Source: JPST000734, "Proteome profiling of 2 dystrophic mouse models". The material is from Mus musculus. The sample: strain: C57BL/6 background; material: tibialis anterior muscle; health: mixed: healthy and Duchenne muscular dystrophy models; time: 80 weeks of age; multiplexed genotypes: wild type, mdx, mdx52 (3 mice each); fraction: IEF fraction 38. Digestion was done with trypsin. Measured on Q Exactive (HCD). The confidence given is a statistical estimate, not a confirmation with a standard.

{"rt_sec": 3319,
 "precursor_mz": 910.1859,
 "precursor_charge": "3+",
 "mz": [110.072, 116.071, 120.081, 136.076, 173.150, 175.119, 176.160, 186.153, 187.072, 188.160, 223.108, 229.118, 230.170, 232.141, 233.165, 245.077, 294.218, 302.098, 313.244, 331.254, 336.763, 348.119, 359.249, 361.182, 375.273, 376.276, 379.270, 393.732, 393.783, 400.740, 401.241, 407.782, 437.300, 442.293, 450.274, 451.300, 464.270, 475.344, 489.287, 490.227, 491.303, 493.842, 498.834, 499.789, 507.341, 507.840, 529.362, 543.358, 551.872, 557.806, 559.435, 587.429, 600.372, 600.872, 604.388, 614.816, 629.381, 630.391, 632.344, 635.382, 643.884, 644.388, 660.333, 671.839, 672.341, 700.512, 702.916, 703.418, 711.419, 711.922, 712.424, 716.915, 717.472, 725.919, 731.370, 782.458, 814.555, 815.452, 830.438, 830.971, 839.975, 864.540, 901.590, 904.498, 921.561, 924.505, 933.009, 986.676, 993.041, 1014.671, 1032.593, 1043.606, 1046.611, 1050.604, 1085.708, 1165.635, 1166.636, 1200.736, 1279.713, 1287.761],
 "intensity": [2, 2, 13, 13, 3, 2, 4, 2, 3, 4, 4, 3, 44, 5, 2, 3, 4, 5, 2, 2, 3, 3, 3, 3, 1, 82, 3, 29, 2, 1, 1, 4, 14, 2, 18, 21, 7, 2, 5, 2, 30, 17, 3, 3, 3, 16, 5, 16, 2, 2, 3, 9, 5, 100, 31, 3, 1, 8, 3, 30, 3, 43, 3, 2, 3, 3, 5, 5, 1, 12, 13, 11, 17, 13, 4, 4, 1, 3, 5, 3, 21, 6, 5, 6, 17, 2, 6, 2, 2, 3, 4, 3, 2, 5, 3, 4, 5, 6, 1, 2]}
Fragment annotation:
* 376.28 = y1
* 491.30 = y2
* 604.39 = y3
* 717.47 = y4
* 864.54 = y5
* 921.56 = y6
* 1050.60 = y7
* 1165.64 = y8
* 587.43 = b1
* 294.22 = b1++
* 700.51 = b2
* 379.27 = b3++
* 814.56 = b4
* 407.78 = b4++
* 901.59 = b5
* 451.30 = b5++
* 1014.67 = b6
* 507.84 = b6++
* 1085.71 = b7
* 543.36 = b7++
* 1200.74 = b8
* 600.87 = b8++
* 1287.76 = b9
* 644.39 = b9++
* 725.92 = b10++
* 782.46 = b11++
* 839.98 = b12++
* 904.50 = b13++
* 933.01 = b14++
* 359.25 = y1-NH3
* 1032.59 = y7-H2O
* 442.29 = b5-H2O++
* 498.83 = b6-H2O++
* 635.38 = b9-H2O++
* 716.92 = b10-H2O++
* 830.97 = b12-H2O++
* 559.44 = a1
* 986.68 = a6
* 187.07 = internal AD
* 229.12 = internal LD
* 245.08 = internal DE
* 302.10 = internal DEG
* 120.08 = imm(F)
* 136.08 = imm(Y)
* 230.17 = intact tag
* 1166.64 = y8 M+1
Sequence: (+229.16)-K(+229.16)LGGSLADSYLDEGFLLDK(+229.16)
Confidence in the match: 0.99
Alternative assignments: none
Modifications: a TMT 6/10/11-plex tag on the N-terminus, a TMT 6/10/11-plex tag on K1 and a TMT 6/10/11-plex tag on K19
Chemical formula: C116[13C]12H205N24[15N]3O37
Monoisotopic mass: 2727.5303 Da
Matched intensity: 72%
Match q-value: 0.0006
Protein match: T-complex protein 1 subunit beta (Cct2, P80314)
Protein positions: 204-222